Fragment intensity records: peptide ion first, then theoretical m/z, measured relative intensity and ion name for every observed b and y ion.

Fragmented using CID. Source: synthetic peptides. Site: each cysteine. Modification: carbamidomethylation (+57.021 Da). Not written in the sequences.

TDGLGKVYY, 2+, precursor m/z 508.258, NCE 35
182.081 47 y1
217.082 28 b2
274.103 20 b3
345.145 38 y2
387.187 30 b4
400.221 3 y7 2+
417.721 8 b8 2+
444.213 6 y3
572.308 13 y4
629.329 100 y5
671.372 32 b7
742.413 7 y6
799.435 68 y7
834.436 83 b8
914.462 3 y8

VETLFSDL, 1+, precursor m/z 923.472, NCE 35
330.166 1 b3
443.250 7 b4
481.229 11 y4
590.318 23 b5
594.313 10 y5
677.350 25 b6
695.361 25 y6
792.377 100 b7
824.404 4 y7

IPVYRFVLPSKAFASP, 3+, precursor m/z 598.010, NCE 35
203.103 3 y2
211.144 3 b2
388.726 3 b6 2+
402.716 40 y8 2+
438.261 54 b7 2+
459.258 7 y9 2+
473.276 1 b4
494.803 24 b8 2+
543.329 3 b9 2+
582.327 3 y11 2+
620.340 1 y6
660.377 3 y12 2+
686.411 3 b12 2+
707.372 3 y7
741.909 21 y13 2+
759.945 3 b13 2+
776.445 3 b6
791.443 71 y14 2+
795.464 18 b14 2+
804.425 64 y8
838.980 100 b15 2+
839.969 86 y15 2+
875.514 46 b7
917.509 8 y9
988.598 39 b8

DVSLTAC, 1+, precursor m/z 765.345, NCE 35
250.086 3 y2
302.135 4 b3
351.133 31 y3
415.219 8 b4
464.217 14 y4
516.266 68 b5
551.249 72 y5
587.304 100 b6

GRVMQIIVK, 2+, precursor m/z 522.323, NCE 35
214.130 3 b2
246.181 27 y2
286.652 2 b5 2+
343.194 15 b6 2+
359.265 9 y3
399.736 11 b7 2+
415.762 1 y7 2+
444.239 4 b4
449.271 2 b8 2+
472.349 5 y4
493.813 3 y8 2+
572.297 14 b5
600.408 3 y5
685.381 62 b6
731.448 4 y6
798.465 100 b7
830.517 8 y7
897.534 61 b8

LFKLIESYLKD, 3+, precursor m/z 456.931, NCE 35
134.045 3 y1
195.131 1 b3 2+
261.160 15 b2
262.140 16 y2
269.647 4 y4 2+
308.215 5 b5 2+
313.163 18 y5 2+
372.736 29 b6 2+
375.224 34 y3
377.685 3 y6 2+
389.255 3 b3
416.252 6 b7 2+
490.769 2 y8 2+
497.784 5 b8 2+
502.339 5 b4
538.287 17 y4
554.326 3 b9 2+
554.816 100 y9 2+
615.423 14 b5
618.374 6 b10 2+
625.319 52 y5
628.350 90 y10 2+
744.465 11 b6
754.362 10 y6
831.497 3 b7
980.530 1 y8
994.561 1 b8
1107.645 3 b9
1108.625 1 y9

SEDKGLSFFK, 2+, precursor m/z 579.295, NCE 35
217.082 7 b2
294.181 8 y2
332.109 9 b3
413.745 19 y7 2+
441.250 7 y3
460.204 3 b4
471.258 100 y8 2+
506.243 1 b9 2+
517.225 3 b5
528.282 20 y4
535.779 5 y9 2+
630.309 11 b6
641.366 7 y5
698.387 69 y6
717.341 5 b7
826.482 19 y7
864.410 11 b8
941.509 30 y8
1011.478 16 b9

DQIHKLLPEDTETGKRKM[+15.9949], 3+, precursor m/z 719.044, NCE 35
244.093 13 b2
294.148 3 y2
318.187 2 y5 2+
357.177 3 b3
368.710 15 y6 2+
424.753 6 b7 2+
433.232 4 y7 2+
450.249 9 y3
473.279 1 b8 2+
483.755 51 y8 2+
494.236 20 b4
537.801 2 b9 2+
541.269 10 y9 2+
578.344 6 y4
595.314 10 b10 2+
605.790 12 y10 2+
622.331 45 b5
635.366 29 y5
645.838 25 b11 2+
654.317 64 y11 2+
710.359 8 b12 2+
710.859 12 y12 2+
735.415 31 b6
736.413 30 y6
760.883 4 b13 2+
767.401 56 y13 2+
789.394 3 b14 2+
831.448 100 y14 2+
848.499 39 b7
853.441 7 b15 2+
865.456 12 y7
899.978 96 y15 2+
931.492 8 b16 2+
945.552 1 b8
956.520 27 y16 2+
966.504 13 y8
995.539 15 b17 2+
1074.594 8 b9
1081.531 6 y9
1189.621 15 b10
1210.573 2 y10
1290.669 2 b11
1307.626 10 y11
1419.711 3 b12
1420.710 3 y12
1533.794 1 y13

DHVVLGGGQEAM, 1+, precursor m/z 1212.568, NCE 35
352.162 4 b3
451.230 12 b4
564.314 21 b5
621.336 11 b6
649.261 8 y7
678.357 9 b7
735.378 11 b8
762.345 25 y8
861.413 15 y9
863.437 26 b9
960.482 7 y10
992.480 63 b10
1063.517 100 b11
1097.541 18 y11

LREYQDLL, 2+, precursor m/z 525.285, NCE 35
245.186 4 y2
270.192 4 b2
360.213 2 y3
403.196 9 b6 2+
459.738 100 b7 2+
468.743 6 y7 2+
488.271 5 y4
562.298 3 b4
651.335 2 y5
690.357 10 b5
780.377 2 y6
805.384 17 b6
918.468 25 b7